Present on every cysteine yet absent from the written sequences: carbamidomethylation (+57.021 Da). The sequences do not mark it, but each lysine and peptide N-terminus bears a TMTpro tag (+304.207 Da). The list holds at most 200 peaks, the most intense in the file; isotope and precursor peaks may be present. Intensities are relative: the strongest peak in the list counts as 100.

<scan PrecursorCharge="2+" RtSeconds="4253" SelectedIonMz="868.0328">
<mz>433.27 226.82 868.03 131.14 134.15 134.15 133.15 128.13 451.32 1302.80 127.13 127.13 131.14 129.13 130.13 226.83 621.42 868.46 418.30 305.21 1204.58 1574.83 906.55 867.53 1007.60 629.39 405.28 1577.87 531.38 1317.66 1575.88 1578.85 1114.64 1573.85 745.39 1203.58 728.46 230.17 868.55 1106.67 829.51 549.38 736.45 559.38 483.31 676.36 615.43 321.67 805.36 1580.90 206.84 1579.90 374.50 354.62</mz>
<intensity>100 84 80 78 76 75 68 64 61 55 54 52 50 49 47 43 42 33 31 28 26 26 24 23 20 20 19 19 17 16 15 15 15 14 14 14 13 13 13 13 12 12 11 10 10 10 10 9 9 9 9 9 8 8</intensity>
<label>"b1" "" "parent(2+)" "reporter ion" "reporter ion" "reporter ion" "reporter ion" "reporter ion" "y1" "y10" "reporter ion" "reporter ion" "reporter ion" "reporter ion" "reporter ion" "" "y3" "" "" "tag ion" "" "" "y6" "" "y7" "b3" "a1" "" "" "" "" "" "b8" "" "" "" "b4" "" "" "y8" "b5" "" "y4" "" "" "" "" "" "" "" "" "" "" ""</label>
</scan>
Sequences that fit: {"QPVVTGLDGLK": 0.99}
Modifications: only the fixed ones; Calculated mass: 1734.0537 Da; Order taken from the database: P2-V3, G6-L7, G9-L10

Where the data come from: The sample comes from Bdellovibrio bacteriovorus HD100. Digested with trypsin. Instrument for these spectra: Orbitrap Fusion Lumos.